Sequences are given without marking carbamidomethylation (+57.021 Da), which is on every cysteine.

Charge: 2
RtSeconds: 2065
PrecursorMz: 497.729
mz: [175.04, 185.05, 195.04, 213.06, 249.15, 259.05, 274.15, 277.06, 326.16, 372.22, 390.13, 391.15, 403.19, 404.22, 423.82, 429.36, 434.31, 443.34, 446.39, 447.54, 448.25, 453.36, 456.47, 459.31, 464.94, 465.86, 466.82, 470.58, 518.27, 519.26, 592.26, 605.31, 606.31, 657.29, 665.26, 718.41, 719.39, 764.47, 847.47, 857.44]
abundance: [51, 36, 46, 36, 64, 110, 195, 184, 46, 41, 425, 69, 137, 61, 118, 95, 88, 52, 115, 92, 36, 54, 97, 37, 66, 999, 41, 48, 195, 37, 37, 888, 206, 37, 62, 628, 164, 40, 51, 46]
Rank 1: M(ox)ELSDEVR
Conf.: high
Modifications: oxidation on M1; Matched intensity: 60%; Bonds covered: 7 of 7; Neutral mass: 993.443 Da
Assigned peaks: 605.31 y5 | 718.41 y6 | 390.13 b3 | 606.31 y5 isotope | 518.27 y4 | 274.15 y2 | 277.06 b2 | 719.39 y6 isotope | 403.19 y3 | 259.05 b2-H2O | 391.15 b3 isotope | 249.15 a2 | 847.47 y7 | 175.04 y1 | 372.22 b3-H2O | 519.26 y4 isotope | 459.31 b4-H2O | 592.26 b5

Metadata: Proteins were proteolysed with trypsin. The mass spectrometer used was LTQ Orbitrap Velos, with CID as the fragmentation method. Fragment tolerance: 0.5 m/z.